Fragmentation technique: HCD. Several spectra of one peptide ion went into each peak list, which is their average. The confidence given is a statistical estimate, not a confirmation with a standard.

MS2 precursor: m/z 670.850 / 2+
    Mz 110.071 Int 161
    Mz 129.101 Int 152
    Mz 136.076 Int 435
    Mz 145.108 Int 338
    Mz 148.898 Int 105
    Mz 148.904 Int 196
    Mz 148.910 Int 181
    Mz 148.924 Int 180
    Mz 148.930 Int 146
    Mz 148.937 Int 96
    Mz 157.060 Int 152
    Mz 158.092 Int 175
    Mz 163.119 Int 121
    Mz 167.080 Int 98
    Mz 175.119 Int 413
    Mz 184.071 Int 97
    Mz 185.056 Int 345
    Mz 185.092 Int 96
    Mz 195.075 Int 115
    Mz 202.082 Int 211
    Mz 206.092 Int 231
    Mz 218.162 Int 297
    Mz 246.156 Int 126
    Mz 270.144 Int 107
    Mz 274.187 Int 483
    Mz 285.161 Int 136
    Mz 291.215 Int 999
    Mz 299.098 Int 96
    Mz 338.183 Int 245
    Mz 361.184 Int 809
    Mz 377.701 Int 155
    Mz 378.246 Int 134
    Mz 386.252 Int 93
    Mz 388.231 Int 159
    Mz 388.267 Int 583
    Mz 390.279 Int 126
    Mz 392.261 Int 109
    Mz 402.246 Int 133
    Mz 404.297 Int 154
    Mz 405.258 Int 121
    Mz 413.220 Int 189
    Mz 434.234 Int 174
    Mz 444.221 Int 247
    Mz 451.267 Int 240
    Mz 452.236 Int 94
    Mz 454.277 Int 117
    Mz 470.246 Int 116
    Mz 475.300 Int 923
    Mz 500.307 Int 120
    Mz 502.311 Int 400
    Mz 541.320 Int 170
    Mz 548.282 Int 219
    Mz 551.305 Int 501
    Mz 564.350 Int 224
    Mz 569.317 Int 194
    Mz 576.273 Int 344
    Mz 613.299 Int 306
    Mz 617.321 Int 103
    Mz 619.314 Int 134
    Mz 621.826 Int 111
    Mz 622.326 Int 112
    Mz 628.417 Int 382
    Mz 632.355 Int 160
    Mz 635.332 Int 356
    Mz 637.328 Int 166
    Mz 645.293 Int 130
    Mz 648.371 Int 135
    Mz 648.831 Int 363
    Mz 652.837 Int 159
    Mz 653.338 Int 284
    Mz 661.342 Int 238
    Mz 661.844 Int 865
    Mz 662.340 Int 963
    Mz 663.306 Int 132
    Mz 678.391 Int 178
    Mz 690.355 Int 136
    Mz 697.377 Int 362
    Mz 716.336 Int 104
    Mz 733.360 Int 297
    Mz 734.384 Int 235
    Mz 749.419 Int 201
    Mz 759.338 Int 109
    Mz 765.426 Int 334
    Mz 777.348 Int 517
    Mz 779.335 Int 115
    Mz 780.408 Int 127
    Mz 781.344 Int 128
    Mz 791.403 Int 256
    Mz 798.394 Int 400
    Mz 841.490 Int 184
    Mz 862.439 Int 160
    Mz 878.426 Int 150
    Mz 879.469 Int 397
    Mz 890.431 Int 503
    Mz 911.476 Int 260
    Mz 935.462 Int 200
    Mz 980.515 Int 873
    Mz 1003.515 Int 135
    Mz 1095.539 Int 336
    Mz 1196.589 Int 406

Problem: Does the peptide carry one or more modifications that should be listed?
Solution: Yes, record an iTRAQ 4-plex tag on the N-terminus.

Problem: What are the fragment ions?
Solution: 175.12 is y1 +R, 338.18 is y2 +Y, 451.27 is y3 +L, 564.35 is y4 +L, 678.39 is y5 +N, 765.43 is y6 +S, 879.47 is y7 +N, 980.52 is y8 +T, 1095.54 is y9 +D, 246.16 is b1 +(itraq4)-T, 361.18 is b2 +D, 576.27 is b4 +TN, 663.31 is b5 +S, 777.35 is b6 +N, 890.43 is b7 +L, 1003.52 is b8 +L, 158.09 is y1-NH3, 862.44 is y7-NH3, 444.22 is b3-H2O, 645.29 is b5-H2O, 759.34 is b6-H2O, 218.16 is a1, 434.23 is a3, 548.28 is a4, 661.84 is p-H2O++, 662.34 is p-NH3++, 136.08 is immonium Y, 145.11 is cleaved tag

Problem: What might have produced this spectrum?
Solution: (itraq4)-TDTNSNLLYR
P(correct): 99%